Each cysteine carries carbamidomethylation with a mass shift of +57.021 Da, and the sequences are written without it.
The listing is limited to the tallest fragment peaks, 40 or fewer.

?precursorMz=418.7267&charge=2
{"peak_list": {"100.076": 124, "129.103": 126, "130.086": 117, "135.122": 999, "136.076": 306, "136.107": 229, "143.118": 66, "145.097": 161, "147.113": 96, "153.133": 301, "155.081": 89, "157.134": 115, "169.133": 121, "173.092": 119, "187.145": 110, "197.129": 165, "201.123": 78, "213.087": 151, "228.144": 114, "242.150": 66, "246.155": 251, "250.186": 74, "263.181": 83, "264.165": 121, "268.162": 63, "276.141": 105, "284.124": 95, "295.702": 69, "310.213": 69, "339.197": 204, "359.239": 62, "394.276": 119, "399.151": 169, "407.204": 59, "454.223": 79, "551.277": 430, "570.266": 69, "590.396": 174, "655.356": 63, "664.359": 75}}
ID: ATLPDADK(+6) (prob. 99%)
Elemental formula: C29[13C]6H59N9O14 | Calculated mass: 835.4383 Da | Precursor error: +0.7 ppm | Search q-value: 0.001 | Source protein: Alpha-actinin-1 (Actn1, Q7TPR4) | Protein positions: 556-563 | Order not shown by the fragments: A1-T2
Fragment matches:
  135.12 y1-H2O
  136.11 y1-NH3
  145.10 a2
  153.13 y1
  155.08 b2-H2O
  173.09 b2
  268.16 y2
  276.14 y5^2
  284.12 internal-PDA
  339.20 y3
  399.15 internal-PDAD
  454.22 y4
  551.28 y5
  664.36 y6

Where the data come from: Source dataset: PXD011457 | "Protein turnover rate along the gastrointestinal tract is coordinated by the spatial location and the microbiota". The sample derives from Mus musculus. Digestion was done with trypsin. Fragmentation = HCD.